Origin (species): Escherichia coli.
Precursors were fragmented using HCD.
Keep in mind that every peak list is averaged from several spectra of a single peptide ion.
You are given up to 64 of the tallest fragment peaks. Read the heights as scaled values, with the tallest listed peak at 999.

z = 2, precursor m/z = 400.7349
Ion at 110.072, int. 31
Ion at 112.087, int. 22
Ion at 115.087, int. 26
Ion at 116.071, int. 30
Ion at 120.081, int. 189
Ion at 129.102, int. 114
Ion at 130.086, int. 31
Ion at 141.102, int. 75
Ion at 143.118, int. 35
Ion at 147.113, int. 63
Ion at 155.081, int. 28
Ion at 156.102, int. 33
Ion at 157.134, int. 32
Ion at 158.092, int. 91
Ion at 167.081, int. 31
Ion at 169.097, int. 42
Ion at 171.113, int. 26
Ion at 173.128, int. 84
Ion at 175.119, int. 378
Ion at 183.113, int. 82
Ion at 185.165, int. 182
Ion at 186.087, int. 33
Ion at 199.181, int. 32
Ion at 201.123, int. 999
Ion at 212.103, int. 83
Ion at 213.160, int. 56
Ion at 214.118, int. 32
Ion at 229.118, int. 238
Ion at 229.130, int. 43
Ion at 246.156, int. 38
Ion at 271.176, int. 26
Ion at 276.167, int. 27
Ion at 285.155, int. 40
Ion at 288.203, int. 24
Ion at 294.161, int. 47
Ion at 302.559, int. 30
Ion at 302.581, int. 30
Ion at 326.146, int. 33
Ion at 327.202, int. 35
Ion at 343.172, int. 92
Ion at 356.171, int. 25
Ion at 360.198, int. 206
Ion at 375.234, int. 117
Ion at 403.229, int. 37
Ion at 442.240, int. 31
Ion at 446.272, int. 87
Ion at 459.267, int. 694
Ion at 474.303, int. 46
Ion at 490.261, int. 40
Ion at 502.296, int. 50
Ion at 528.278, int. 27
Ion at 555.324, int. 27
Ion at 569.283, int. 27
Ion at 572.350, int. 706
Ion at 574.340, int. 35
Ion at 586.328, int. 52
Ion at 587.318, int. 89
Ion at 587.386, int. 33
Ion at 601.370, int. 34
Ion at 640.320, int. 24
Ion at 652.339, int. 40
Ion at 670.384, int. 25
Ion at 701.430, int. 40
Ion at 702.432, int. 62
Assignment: DLIVNAR (confidence 99%)
Modifications: none | Elemental formula: C34H61N11O11 | Order not shown by the fragments: D1-L2
Marked peaks:
m/z 201.123: a2
m/z 572.350: y5
m/z 459.267: y4
m/z 175.119: y1
m/z 229.118: b2
m/z 360.198: y3
m/z 185.165: int IV-CO
m/z 343.172: y3-NH3
m/z 158.092: y1-NH3
m/z 213.160: int IV
m/z 229.130: y2-NH3
m/z 285.155: int VNA
m/z 246.156: y2
m/z 327.202: int IVN
m/z 186.087: int NA
m/z 214.118: int VN
m/z 442.240: y4-NH3
m/z 112.087: imm. R-NH3